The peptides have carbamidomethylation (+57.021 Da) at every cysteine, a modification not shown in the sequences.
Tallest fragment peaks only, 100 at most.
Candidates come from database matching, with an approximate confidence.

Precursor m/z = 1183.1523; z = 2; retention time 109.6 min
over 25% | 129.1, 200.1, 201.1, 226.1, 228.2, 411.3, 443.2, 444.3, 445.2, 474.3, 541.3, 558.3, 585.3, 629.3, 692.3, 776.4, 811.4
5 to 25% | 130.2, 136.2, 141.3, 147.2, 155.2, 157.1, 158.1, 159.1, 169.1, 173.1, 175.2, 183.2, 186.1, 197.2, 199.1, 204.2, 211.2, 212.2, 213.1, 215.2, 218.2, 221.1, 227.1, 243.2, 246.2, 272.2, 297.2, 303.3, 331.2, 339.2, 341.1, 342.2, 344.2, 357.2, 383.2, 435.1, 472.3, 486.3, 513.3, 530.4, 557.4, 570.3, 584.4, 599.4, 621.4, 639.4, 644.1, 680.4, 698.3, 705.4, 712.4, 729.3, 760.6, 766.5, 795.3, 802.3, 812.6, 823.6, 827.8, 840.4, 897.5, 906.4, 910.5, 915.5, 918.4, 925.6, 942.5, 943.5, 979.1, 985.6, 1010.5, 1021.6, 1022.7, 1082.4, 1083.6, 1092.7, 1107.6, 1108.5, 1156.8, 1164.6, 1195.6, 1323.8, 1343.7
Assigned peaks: {"147.2": "y1 +K", "218.2": "y2 +A", "443.2": "y4 +PQ", "942.5": "y9", "1156.8": "y11 +TI", "357.2": "b4", "486.3": "b5 +E", "585.3": "b6 +V", "698.3": "b7 +L", "811.4": "b8 +L", "910.5": "b9 +V", "129.1": "y1-H2O", "200.1": "y2-H2O", "339.2": "b4-H2O", "680.4": "b7-H2O", "444.3": "y4 isotope", "812.6": "b8 isotope", "943.5": "y9 isotope"}
Suggested sequence: AAVDEVLLVLDATIGQNSLPQAK, probability 0.98
Mods: none
Formula: C104H177N27O35
Calculated mass: 2364.2900 Da
Species: Mycolicibacterium smegmatis
Precursor neutral mass: 2364.290 Da

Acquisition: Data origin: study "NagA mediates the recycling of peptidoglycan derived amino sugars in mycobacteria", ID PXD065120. Organism of origin: Mycolicibacterium smegmatis. Conditions of this sample: material: whole cells; medium: Middlebrook 7H9; time: mid-exponential phase (OD600 0.8); genotype: wild type. Digest: trypsin. The instrument was Orbitrap Fusion. Expect fragment mass errors of up to 0.5 m/z.